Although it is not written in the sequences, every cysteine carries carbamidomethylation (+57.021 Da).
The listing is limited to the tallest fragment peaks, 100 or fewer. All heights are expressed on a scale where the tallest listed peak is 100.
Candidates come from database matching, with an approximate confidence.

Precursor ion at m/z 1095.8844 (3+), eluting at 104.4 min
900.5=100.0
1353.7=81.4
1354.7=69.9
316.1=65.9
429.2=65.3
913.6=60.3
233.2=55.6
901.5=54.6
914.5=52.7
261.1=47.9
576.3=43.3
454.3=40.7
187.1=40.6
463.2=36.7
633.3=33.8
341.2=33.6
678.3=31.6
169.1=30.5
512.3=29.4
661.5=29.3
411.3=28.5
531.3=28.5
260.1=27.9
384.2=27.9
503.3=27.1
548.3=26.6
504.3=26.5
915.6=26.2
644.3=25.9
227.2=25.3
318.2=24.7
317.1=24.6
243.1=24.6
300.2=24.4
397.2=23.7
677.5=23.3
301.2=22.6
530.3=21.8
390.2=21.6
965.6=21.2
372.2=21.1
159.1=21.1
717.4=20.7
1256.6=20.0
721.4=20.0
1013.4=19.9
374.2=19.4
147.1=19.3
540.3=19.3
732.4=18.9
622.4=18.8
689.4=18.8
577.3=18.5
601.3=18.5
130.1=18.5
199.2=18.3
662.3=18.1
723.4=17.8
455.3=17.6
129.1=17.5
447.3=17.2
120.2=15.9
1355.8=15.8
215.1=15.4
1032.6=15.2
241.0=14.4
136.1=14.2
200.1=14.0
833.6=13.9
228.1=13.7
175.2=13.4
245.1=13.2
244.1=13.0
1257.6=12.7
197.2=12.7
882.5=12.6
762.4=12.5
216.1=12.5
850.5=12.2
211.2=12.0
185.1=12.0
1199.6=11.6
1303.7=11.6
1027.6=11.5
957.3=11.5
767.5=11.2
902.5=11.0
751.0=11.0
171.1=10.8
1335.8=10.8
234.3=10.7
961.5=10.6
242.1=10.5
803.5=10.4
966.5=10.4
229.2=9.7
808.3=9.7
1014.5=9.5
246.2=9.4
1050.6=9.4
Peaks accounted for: y1-H2O = 129.1; y1-NH3 = 130.1; imm. Y = 136.1; y1 = 147.1; y5 = 503.3; b5-H2O = 512.3; b5 = 530.3; b6 = 601.3; y7-NH3 = 644.3; y7 = 661.5; y8 = 762.4; y9 = 833.6; b9 = 957.3; y10 = 961.5; b21^2+ = 1027.6; y11 = 1032.6; b12 = 1256.6; b12 isotope = 1257.6; y14 = 1303.7
Suggested sequence: SAAYHAVWALADGSDDPALAASIAQATASAALTK (0.90)
Mods: none | Formula: C144H225N39O49 | Precursor mass error: +0.0 ppm | Share of listed intensity explained: 14% | Bond coverage: 13 of 33 | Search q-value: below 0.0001 | Neutral mass: 3284.631 Da | Order taken from the database: S1-H5, V7-A9, L10-D12, G13-A20, S22-I23, A28-S29, A30-T33

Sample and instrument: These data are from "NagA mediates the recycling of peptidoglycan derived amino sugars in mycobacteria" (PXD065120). Sampled organism(s): Mycolicibacterium smegmatis. Sample details: material: whole cells; medium: Middlebrook 7H9; time: mid-exponential phase (OD600 0.8); genotype: nagA deletion mutant. Protease used: trypsin. For these measurements the instrument was Orbitrap Fusion. The fragment scans are low resolution (about ±0.5 m/z).